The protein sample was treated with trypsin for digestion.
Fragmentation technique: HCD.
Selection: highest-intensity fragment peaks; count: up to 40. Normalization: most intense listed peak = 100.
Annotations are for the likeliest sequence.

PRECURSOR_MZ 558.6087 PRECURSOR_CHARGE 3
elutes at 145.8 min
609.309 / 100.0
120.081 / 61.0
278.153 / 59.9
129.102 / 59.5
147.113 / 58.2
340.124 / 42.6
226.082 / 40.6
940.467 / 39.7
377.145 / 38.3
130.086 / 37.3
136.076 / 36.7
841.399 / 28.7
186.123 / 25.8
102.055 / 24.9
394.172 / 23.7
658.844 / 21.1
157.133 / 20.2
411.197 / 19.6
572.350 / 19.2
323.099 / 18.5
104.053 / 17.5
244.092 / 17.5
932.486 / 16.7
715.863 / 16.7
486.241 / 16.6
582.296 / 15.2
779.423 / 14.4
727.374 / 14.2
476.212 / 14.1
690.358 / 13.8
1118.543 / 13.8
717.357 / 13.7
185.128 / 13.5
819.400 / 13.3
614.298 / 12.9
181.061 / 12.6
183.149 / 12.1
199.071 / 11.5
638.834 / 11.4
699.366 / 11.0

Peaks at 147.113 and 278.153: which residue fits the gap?
For a gap of 131.040, the match is methionine (M), with residue mass 131.040.

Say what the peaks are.
609.309 is y9++, 120.081 is immonium F, 278.153 is y2+, 129.102 is y1-H2O+, 147.113 is y1+, 340.124 is b3-H2O+, 226.082 is b2-H2O+, 130.086 is y1-NH3+, 102.055 is a1+, 658.844 is y10++, 104.053 is immonium M, 244.092 is b2+, 715.863 is y11++, 486.241 is y7++, 1118.543 is y8+

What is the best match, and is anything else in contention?
1. ENNVVFNRFFEMK 0.99